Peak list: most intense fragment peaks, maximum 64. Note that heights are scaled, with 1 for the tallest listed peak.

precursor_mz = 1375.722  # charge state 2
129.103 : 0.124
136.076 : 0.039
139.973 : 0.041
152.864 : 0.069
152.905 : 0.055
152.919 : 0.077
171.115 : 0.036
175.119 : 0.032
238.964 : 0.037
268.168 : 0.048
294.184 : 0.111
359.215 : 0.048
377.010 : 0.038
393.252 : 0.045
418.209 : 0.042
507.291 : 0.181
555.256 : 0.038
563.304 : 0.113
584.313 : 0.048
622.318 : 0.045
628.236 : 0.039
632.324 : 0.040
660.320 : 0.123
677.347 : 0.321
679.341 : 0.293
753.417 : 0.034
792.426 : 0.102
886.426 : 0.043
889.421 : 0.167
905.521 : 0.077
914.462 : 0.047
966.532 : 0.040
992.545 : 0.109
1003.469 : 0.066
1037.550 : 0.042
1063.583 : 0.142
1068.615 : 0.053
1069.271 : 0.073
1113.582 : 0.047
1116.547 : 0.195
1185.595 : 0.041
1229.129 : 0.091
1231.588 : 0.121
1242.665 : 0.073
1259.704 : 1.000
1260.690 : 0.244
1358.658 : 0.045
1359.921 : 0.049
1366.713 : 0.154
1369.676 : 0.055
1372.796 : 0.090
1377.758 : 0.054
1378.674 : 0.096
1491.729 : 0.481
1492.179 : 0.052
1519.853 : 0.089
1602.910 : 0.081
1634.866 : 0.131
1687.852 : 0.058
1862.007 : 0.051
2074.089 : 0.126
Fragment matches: y2 +FK (294.184) | y3 +V (393.252) | y4 +N (507.291) | y5 +D (622.318) | y6 +G (679.341) | y7 +L (792.426) | y8 +L (905.521) | y9 +S (992.545) | y10 +A (1063.583) | y12 +PV (1259.704) | y13 +I (1372.796) | y14 +F (1519.853) | y15 +D (1634.866) | y17 +NI (1862.007) | y19 +PD (2074.089) | y19²⁺ (1037.550) | b3 +KMV (359.215) | b5 +GF (563.304) | b6 +N (677.347) | b8 +PD (889.421) | b9 +N (1003.469) | b10 +I (1116.547) | b11 +D (1231.588) | b13 +FI (1491.729) | b15 +PV (1687.852) | b23²⁺ (1229.129) | y1-H2O (129.103) | y12-NH3 (1242.665) | b6-NH3 (660.320) | b17-H2O²⁺ (914.462) | b21-H2O²⁺ (1113.582) | p-H2O²⁺ (1366.713) | int(VA) (171.115) | int(PVA) (268.168) | int(VGFN) (418.209)
Potential peptides:
#1 KMVGFNPDNIDFIPVASLLGDNVFK | firm, 99%
Modified residues: none
Share of listed intensity explained: 77%
Cleavages seen: 18 of 24
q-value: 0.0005
From protein: Elongation factor 1-alpha (tuf, Q6LXI1)
Species: Methanococcus maripaludis
Precursor neutral mass: 2749.429 Da
Cleavage: one end was not made by the enzyme

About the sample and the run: Species listed for the study: Nitratidesulfovibrio vulgaris str. Hildenborough and Methanococcus maripaludis S2. Cleaved with trypsin. Instrument used: Orbitrap Exploris 480. Fragmentation used: HCD.